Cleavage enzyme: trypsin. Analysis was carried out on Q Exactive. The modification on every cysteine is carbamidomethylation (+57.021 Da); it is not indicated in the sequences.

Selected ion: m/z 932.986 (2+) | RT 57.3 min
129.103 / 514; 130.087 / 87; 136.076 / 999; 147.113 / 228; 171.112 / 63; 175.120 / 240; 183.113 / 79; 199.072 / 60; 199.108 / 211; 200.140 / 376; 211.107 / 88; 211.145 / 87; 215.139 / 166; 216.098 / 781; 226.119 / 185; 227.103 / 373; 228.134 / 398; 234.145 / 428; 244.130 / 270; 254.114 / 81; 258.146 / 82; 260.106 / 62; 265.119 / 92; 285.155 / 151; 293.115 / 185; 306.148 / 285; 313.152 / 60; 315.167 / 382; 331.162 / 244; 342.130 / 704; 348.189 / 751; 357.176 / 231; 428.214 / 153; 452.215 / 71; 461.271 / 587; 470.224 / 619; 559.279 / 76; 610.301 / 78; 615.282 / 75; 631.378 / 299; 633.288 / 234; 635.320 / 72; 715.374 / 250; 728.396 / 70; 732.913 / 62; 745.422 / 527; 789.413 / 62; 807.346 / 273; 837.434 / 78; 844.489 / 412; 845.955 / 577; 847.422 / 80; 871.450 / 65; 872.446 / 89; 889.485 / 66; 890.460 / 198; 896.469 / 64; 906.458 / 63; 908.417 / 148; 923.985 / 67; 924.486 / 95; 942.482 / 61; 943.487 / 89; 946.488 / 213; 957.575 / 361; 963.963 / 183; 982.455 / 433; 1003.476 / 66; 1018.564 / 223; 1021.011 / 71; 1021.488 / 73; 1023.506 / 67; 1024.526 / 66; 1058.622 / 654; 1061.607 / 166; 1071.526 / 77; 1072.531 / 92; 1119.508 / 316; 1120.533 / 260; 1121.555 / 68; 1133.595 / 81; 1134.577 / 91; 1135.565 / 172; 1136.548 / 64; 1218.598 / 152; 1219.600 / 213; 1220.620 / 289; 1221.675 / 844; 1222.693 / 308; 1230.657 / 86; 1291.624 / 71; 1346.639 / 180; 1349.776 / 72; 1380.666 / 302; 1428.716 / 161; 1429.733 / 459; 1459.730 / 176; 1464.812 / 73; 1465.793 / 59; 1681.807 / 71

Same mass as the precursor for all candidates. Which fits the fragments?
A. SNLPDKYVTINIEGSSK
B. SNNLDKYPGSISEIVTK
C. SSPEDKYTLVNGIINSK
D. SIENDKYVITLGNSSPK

SSPEDKYTLVNGIINSK, labeled C.

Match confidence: confident
Assignments: 136.076 -> imm. Y | 1221.675 -> y11 | 348.189 -> y3 | 342.130 -> int. PED | 1058.622 -> y10 | 470.224 -> int. PEDK | 461.271 -> y4 | 845.955 -> y15²⁺ | 745.422 -> y7 | 129.103 -> y1-H2O | 234.145 -> y2 | 844.489 -> y8 | 315.167 -> int. INS | 227.103 -> int. PE | 957.575 -> y9 | 631.378 -> y6 | 807.346 -> b7 | 244.130 -> a3 | 331.162 -> y3-NH3 | 633.288 -> int. PEDKY | 147.113 -> y1 | 199.108 -> int. PE-CO | 215.139 -> int. TL | 285.155 -> int. NGI | 908.417 -> b8 | 924.486 -> precursor-NH3²⁺ | 265.119 -> int. YT | 130.087 -> y1-NH3 | 254.114 -> b3-H2O | 837.434 -> y15-NH3²⁺ | 1464.812 -> y13 | 1021.488 -> b9 | 1349.776 -> y12 | 1291.624 -> b12 | 728.396 -> y7-NH3 | 923.985 -> precursor-H2O²⁺ | 889.485 -> y16²⁺ | 1003.476 -> b9-H2O | 171.112 -> int. GI | 732.913 -> y13²⁺
Likely co-fragmented peptide: NLEAVETLGSTSTICSDKTGTLTQNR/3 at m/z 932.80, with 175.120 -> y1 | 228.134 -> b2 | 357.176 -> b3 | 428.214 -> b4 | 1018.564 -> y9 | 1133.595 -> y10 | 1220.620 -> y11